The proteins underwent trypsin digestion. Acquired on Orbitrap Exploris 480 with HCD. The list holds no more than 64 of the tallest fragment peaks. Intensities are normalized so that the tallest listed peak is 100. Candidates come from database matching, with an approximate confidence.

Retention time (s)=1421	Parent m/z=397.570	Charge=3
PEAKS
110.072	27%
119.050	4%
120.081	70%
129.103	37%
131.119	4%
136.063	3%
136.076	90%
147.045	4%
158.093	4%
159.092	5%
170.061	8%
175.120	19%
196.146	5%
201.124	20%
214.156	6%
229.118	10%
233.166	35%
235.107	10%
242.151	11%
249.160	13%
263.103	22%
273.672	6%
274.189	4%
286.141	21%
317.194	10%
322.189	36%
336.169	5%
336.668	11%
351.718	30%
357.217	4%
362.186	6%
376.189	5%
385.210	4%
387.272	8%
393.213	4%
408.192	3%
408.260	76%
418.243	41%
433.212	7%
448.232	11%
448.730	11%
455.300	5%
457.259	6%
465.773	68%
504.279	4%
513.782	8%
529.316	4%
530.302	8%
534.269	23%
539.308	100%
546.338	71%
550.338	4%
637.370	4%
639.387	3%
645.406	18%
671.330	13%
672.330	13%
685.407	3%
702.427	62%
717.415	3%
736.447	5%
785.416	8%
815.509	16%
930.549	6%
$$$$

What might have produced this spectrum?
LFDLGVKTAAR - 99%

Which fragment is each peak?
y(10)(2+) = 539.308, y(8)(2+) = 408.260, y(5) = 546.338, Imm-F = 120.081, y(9)(2+) = 465.773, y(7) = 702.427, y(4) = 418.243, a(2) = 233.166, y(7)(2+) = 351.718, int FD = 263.103, int DLG = 286.141, int DL-CO = 201.124, y(1) = 175.120, y(6) = 645.406, y(8) = 815.509, int FD-CO = 235.107, y(3) = 317.194, int DL = 229.118, y(10)-H2O(2+) = 530.302, int FDLG = 433.212, y(5)(2+) = 273.672, y(9)-NH3(2+) = 457.259, b(3) = 376.189, y(1)-NH3 = 158.093, y(5)-NH3 = 529.316, int DLGV = 385.210, y(7)-NH3 = 685.407
Looks chimeric with: KVNIPSYLVR [z=3] - y(2) = 274.189, y(3) = 387.272, b(4) = 455.300, y(4) = 550.338, y(5) = 637.370, b(6) = 639.387